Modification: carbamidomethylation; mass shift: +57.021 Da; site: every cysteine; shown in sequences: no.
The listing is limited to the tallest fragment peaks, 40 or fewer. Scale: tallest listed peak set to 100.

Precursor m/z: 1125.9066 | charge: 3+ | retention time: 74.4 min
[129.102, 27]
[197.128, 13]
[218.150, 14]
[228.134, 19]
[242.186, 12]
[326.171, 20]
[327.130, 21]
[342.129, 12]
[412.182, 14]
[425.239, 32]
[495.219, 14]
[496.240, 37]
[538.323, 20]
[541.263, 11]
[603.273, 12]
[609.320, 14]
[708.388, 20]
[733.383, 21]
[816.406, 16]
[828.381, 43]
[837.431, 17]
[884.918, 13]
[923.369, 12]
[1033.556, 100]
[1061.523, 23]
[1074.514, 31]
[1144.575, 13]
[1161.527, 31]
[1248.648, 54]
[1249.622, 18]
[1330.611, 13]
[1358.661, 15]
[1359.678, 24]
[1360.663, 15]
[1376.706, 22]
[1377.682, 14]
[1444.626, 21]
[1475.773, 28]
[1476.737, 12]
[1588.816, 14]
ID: IKFETNPEDSPADQTLIVQSQPVEVIYDAK picked at isotope +1
Estimated confidence: 90%
Calculated mass: 3373.6929 Da
Share of listed intensity explained: 74%
Bonds covered: 13 of 29
From protein: Intermembrane lipid transfer protein VPS13C (VPS13C, Q709C8)
Protein's organism: Homo sapiens
Order taken from the database: I1-K2, F3-N6, P7-D9, P11-I17, S20-Q21, P22-V23, Y27-D28, A29-K30
Fragment annotation:
- 129.102: y(1)-H2O
- 197.128: internal PV
- 218.150: y(2)
- 228.134: internal VQ
- 242.186: b(2)
- 326.171: internal PVE
- 342.129: internal PED
- 412.182: internal PADQ
- 425.239: internal PVEV
- 496.240: y(4)
- 538.323: internal PVEVI
- 609.320: y(5)
- 708.388: y(6)
- 733.383: b(6)
- 828.381: b(15)-H2O 2+
- 837.431: y(7)
- 884.918: b(16)-H2O 2+
- 1033.556: y(9)
- 1074.514: b(9)
- 1144.575: y(10)-NH3
- 1161.527: b(10)
- 1248.648: y(11)
- 1359.678: y(12)-NH3
- 1376.706: y(12)
- 1475.773: y(13)

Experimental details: Species sampled: Homo sapiens. Sample conditions: clinical group: histologically normal; time: adult; material: retina; extract: basic reversed-phase peptide fractionation; method: basic reversed-phase fractionation, LTQ Orbitrap Elite; fraction: 09. Proteolysis: trypsin. Fragmented by HCD.